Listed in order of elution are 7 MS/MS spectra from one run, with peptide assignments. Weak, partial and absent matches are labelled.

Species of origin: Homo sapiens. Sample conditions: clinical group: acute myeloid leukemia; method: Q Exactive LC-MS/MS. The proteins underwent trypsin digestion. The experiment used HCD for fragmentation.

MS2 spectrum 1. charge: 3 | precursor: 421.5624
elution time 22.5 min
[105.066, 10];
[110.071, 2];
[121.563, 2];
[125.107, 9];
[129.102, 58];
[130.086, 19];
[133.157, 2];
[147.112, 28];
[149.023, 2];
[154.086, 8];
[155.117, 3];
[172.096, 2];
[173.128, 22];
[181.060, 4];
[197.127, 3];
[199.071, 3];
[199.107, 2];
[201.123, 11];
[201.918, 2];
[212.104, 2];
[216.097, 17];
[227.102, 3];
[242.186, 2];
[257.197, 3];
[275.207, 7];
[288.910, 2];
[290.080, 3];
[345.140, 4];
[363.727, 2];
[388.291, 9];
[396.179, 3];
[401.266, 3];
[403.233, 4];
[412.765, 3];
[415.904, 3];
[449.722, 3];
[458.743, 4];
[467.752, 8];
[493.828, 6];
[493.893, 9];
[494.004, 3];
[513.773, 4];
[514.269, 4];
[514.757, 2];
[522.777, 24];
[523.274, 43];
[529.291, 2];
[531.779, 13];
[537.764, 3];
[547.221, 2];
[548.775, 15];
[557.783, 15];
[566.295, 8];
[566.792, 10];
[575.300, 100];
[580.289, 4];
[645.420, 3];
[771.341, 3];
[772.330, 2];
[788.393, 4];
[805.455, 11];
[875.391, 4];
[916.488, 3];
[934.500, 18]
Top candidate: LSQEC[Carbamidomethyl]EKLKK [secure]
Molecular formula: C53H95N15O18S
Monoisotopic mass: 1261.6700 Da
Cleavages seen: 8 of 9
Residues whose order the peaks leave open: E6-K7
Ions assigned: 129.102 (y1-H2O) | 130.086 (y1-NH3) | 147.112 (y1) | 173.128 (a2) | 201.123 (b2) | 216.097 (internal SQ) | 242.186 (internal KL) | 257.197 (y2-H2O) | 275.207 (y2) | 290.080 (internal EC[Carbamidomethyl]) | 345.140 (internal SQE) | 388.291 (y3) | 403.233 (y6^2) | 458.743 (y7-H2O^2) | 467.752 (y7^2) | 522.777 (y8-H2O^2) | 523.274 (y8-NH3^2) | 531.779 (y8^2) | 547.221 (internal EC[Carbamidomethyl]EK) | 566.295 (y9-H2O^2) | 566.792 (y9-NH3^2) | 575.300 (y9^2) | 645.420 (y5) | 805.455 (y6) | 875.391 (b7) | 916.488 (y7-H2O) | 934.500 (y7)

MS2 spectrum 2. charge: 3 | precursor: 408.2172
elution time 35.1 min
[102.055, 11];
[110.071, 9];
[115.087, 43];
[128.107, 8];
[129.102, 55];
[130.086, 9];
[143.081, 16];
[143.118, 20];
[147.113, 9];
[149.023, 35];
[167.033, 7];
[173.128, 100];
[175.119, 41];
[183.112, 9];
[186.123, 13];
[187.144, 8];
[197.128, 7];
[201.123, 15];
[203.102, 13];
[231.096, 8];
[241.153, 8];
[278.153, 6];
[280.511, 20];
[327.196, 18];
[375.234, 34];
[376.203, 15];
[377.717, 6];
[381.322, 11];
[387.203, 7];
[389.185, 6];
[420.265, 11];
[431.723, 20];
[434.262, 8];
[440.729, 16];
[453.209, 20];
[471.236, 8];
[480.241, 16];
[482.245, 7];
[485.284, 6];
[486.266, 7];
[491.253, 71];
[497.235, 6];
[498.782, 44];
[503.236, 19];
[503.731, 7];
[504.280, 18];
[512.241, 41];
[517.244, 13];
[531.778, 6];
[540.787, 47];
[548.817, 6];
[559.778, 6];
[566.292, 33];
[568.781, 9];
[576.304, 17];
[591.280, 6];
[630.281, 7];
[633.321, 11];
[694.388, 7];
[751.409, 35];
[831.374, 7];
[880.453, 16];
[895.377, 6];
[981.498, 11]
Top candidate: AAVTEGKLYDR [secure]
Molecular formula: C53H87N15O18
Monoisotopic mass: 1221.6354 Da
Cleavages seen: 9 of 10
Residues whose order the peaks leave open: Y9-D10
Ions assigned: 102.055 (immonium E) | 115.087 (a2) | 143.081 (b2) | 175.119 (y1) | 431.723 (y7-H2O^2) | 440.729 (y7^2) | 453.209 (y3) | 482.245 (y8-H2O^2) | 491.253 (y8^2) | 531.778 (y9-H2O^2) | 540.787 (y9^2) | 566.292 (y4) | 576.304 (y10^2) | 694.388 (y5) | 751.409 (y6) | 880.453 (y7) | 981.498 (y8)

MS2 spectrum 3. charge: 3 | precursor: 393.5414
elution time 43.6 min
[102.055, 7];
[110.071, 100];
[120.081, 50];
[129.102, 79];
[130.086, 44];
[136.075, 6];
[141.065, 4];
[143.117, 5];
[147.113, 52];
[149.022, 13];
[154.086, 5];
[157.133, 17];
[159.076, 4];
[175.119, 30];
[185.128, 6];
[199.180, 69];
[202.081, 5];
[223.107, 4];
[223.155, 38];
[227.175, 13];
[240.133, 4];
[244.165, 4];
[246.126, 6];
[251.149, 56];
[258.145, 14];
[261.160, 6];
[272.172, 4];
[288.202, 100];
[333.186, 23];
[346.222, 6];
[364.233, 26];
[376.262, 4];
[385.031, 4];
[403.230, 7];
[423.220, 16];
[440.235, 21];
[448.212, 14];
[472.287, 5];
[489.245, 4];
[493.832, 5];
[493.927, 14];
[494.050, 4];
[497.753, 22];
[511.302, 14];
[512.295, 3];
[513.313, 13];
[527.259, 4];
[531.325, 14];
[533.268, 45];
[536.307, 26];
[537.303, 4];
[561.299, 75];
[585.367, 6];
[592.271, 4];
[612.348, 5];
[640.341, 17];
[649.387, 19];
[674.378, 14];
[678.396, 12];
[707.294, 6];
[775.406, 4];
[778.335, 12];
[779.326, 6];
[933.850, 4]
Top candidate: LADSNFKDLR [secure]
Molecular formula: C51H83N15O17
Monoisotopic mass: 1177.6091 Da
Cleavages seen: 8 of 9
Residues whose order the peaks leave open: S4-N5
Ions assigned: 120.081 (immonium F) | 157.133 (a2) | 175.119 (y1) | 185.128 (b2) | 288.202 (y2) | 403.230 (y3) | 440.235 (y7^2) | 497.753 (y8^2) | 513.313 (y4-H2O) | 531.325 (y4) | 533.268 (y9^2) | 678.396 (y5) | 775.406 (y6-NH3)

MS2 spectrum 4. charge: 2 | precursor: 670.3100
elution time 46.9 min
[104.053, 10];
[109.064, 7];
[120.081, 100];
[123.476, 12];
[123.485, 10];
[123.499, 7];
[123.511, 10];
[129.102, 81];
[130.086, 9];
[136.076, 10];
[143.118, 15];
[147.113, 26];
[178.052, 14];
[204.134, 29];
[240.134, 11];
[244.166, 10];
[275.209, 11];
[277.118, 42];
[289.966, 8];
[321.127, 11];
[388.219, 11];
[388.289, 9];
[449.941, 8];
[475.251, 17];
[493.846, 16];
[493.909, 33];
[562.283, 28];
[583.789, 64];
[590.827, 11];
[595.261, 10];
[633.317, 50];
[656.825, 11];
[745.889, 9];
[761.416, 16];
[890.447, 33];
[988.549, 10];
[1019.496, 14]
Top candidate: [Acetyl]-MFEEKASSPSGK [secure]
Molecular formula: C57H90N14O21S
Monoisotopic mass: 1338.6126 Da
Cleavages seen: 10 of 11
Residues whose order the peaks leave open: P9-S10
Ions assigned: 104.053 (immonium M) | 120.081 (immonium F) | 129.102 (y1-H2O) | 130.086 (y1-NH3) | 147.113 (y1) | 204.134 (y2) | 277.118 (internal FE) | 321.127 (b2) | 388.219 (y4) | 475.251 (y5) | 562.283 (y6) | 583.789 (y11^2) | 633.317 (y7) | 761.416 (y8) | 890.447 (y9) | 1019.496 (y10)

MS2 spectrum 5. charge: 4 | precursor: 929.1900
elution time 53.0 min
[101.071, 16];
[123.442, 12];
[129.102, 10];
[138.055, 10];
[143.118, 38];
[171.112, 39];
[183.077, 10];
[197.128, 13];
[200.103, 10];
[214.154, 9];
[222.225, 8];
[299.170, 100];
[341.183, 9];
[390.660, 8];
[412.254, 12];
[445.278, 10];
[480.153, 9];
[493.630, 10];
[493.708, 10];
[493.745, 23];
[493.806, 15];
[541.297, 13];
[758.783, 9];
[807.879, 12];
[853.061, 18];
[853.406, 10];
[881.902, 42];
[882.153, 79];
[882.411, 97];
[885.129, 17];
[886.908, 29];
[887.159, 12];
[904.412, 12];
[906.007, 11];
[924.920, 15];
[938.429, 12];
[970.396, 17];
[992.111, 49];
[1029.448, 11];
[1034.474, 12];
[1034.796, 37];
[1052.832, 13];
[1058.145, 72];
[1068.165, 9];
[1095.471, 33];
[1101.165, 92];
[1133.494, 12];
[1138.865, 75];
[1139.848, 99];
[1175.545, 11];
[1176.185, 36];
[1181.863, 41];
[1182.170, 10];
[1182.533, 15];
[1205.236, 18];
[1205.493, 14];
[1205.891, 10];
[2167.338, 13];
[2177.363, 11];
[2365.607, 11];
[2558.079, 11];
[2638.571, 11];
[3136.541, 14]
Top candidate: VAQLEAQC[Carbamidomethyl]QEPC[Carbamidomethyl]KDTVQIHDITGKDC[Carbamidomethyl]QDIANK via the M+1 peak [favoured]
Ions assigned: 101.071 (immonium Q) | 129.102 (y1-H2O) | 143.118 (a2) | 171.112 (b2) | 299.170 (b3) | 412.254 (b4) | 445.278 (y4) | 541.297 (b5) | 807.879 (y14^2) | 882.411 (b8-H2O) | 1034.474 (y26^3) | 1058.145 (y27^3) | 1101.165 (y28^3) | 1138.865 (y29^3) | 1205.236 (y31^3)

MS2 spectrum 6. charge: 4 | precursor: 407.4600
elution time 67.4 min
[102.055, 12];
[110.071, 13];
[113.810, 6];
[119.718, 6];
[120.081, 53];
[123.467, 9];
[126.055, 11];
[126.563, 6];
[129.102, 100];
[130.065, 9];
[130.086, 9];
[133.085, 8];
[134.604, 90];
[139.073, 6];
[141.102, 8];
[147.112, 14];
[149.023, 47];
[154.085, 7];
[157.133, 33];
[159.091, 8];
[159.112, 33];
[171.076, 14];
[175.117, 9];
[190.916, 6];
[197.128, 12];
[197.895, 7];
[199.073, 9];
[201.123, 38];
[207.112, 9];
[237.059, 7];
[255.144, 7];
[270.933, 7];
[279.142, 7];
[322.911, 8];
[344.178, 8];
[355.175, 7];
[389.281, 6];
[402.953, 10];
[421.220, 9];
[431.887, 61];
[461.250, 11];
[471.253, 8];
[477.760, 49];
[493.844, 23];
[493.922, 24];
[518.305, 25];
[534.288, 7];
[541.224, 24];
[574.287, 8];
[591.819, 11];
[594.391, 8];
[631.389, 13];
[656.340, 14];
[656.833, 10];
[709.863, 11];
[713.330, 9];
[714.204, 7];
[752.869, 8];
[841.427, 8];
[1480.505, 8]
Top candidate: QSVEDILKDHWQK via the M+1 peak [favoured]; or Q[Deamidated]SVEDILKDHWQK [outside chance]
Ions assigned (first sequence): 102.055 (immonium E) | 110.071 (immonium H) | 129.102 (y1-H2O) | 130.086 (y1-NH3) | 147.112 (y1) | 159.091 (immonium W) | 199.073 (b2-NH3) | 402.953 (precursor-NH3^4) | 421.220 (y6^2) | 461.250 (y3) | 477.760 (y7^2) | 493.922 (b12^3) | 541.224 (b5-H2O) | 574.287 (b10-H2O^2) | 591.819 (y9^2) | 656.340 (y10^2) | 713.330 (y5) | 841.427 (y6)

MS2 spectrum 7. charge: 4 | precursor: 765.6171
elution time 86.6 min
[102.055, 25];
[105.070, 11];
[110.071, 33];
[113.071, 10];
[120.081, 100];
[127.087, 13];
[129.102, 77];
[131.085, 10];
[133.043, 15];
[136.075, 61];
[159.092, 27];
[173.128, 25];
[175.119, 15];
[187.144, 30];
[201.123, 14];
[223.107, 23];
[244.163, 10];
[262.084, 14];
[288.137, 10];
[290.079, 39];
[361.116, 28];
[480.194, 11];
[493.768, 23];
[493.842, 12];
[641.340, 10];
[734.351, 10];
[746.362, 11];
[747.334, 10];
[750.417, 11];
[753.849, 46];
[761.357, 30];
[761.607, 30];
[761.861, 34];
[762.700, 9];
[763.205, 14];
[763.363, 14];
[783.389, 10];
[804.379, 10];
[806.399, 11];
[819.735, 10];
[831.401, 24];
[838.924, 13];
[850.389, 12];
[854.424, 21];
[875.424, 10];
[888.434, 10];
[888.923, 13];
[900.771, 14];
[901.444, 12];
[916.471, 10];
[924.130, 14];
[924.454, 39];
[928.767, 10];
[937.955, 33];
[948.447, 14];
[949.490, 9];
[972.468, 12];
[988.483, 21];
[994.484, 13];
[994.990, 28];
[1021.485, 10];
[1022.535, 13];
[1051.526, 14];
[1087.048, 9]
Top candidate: C[Carbamidomethyl]EAFGWHAIIVDGHSVEELC[Carbamidomethyl]KAFGQAK [probable]
Molecular formula: C136H203N37O40S2
Monoisotopic mass: 3058.4429 Da
Cleavages seen: 6 of 26
Residues whose order the peaks leave open: C1-E2, F4-A8, V11-E18, L19-K27
Ions assigned: 102.055 (immonium E) | 110.071 (immonium H) | 120.081 (immonium F) | 129.102 (y1-H2O) | 133.043 (a1) | 159.092 (immonium W) | 201.123 (y2-NH3) | 262.084 (a2) | 290.079 (b2) | 361.116 (b3) | 480.194 (b8^2) | 761.357 (precursor-NH3^4) | 761.607 (precursor-NH3^4 isotope) | 761.861 (precursor-NH3^4 2nd isotope) | 924.130 (y25^3) | 937.955 (y17^2) | 994.484 (y18^2) | 994.990 (y18^2 isotope) | 1022.535 (y9)